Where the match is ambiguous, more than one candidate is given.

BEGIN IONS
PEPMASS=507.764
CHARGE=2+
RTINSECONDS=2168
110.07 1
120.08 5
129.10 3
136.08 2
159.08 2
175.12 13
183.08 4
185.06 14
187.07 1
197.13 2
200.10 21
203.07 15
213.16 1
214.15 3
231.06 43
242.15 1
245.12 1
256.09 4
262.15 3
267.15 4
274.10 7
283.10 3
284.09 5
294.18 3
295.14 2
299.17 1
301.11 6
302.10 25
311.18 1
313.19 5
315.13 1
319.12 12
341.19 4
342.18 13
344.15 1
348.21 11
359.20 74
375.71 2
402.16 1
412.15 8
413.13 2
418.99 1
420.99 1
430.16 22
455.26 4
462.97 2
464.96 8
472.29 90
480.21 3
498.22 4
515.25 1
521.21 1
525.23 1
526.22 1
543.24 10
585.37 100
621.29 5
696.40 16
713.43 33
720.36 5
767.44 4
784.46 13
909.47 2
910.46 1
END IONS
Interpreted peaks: 175.12 is y1 +R | 262.15 is y2 +S | 359.20 is y3 +P | 472.29 is y4 +L | 585.37 is y5 +I | 713.43 is y6 +Q | 784.46 is y7 +A | 231.06 is b2 +DD | 302.10 is b3 +A | 430.16 is b4 +Q | 543.24 is b5 +I | 245.12 is y2-NH3 | 341.19 is y3-H2O | 342.18 is y3-NH3 | 455.26 is y4-NH3 | 696.40 is y6-NH3 | 348.21 is y6-H2O(2+) | 767.44 is y7-NH3 | 284.09 is b3-H2O | 412.15 is b4-H2O | 413.13 is b4-NH3 | 525.23 is b5-H2O | 203.07 is a2 | 274.10 is a3 | 402.16 is a4 | 515.25 is a5 | 159.08 is internal DA-CO | 187.07 is internal DA | 200.10 is internal AQ | 214.15 is internal QI-CO | 242.15 is internal QI | 313.19 is internal AQI | 315.13 is internal DAQ
Proposed sequence: DDAQILPSR
Conf.: high
Modified residues: none
Theoretical neutral mass: 1013.5142 Da
Share of listed intensity explained: 84%
Protein match: Aspartate-rich protein 1 (DRICH1, Q6PGQ1)
Position in protein: 125-133
Species: Homo sapiens
Measured neutral mass: 1013.513 Da

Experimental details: The biological material was derived from Homo sapiens. How were the ions fragmented? By HCD.